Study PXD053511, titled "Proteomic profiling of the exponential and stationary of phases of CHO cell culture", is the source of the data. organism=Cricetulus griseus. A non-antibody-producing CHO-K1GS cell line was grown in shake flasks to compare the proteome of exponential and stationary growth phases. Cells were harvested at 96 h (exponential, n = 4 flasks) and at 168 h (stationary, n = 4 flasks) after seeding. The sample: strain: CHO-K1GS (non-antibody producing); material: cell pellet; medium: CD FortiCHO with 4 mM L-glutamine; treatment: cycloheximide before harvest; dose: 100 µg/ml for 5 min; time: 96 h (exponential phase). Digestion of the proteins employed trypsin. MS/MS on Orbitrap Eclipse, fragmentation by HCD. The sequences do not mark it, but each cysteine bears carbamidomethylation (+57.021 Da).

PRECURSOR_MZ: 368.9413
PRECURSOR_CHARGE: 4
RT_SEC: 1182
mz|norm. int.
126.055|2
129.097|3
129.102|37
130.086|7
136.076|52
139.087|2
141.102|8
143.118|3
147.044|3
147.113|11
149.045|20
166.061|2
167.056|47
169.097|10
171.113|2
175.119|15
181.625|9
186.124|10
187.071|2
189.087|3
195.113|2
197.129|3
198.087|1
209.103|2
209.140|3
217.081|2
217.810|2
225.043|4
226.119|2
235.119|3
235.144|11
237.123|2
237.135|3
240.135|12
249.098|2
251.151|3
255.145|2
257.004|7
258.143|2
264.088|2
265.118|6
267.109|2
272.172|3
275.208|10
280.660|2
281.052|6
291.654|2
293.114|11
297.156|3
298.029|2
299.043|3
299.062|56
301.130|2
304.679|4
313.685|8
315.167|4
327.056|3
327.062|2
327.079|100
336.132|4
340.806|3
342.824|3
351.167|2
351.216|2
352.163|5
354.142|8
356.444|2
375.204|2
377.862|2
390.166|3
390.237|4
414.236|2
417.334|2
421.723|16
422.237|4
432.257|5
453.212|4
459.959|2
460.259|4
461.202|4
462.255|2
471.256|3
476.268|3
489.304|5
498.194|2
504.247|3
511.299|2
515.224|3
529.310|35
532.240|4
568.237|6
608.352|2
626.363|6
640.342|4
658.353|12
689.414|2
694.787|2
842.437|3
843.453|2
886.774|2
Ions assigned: 129.10 y1-H2O, 130.09 y1-NH3, 136.08 imm(Y), 147.11 y1, 240.14 int PAA, 258.14 int AVS, 265.12 a2, 275.21 y2, 293.11 b2, 304.68 y5-H2O++, 313.69 y5++, 336.13 int SEH-H2O, 352.16 int HVD, 354.14 int SEH, 390.17 b3, 390.24 y3, 421.72 y7++, 453.21 int VSEH, 461.20 b4, 462.26 y8-H2O++, 471.26 y8++, 489.30 y4, 504.25 a5, 532.24 b5, 608.35 y5-H2O, 626.36 y5, 842.44 y7
Likeliest peptide: YEPAAVSEHVDKK, probability 99%
Modified residues: none
Chemical formula: C65H101N17O22
Calculated monoisotopic mass: 1471.7307 Da
Error: +3.6 ppm
Explained intensity: 32%
Bond coverage: 10 of 12
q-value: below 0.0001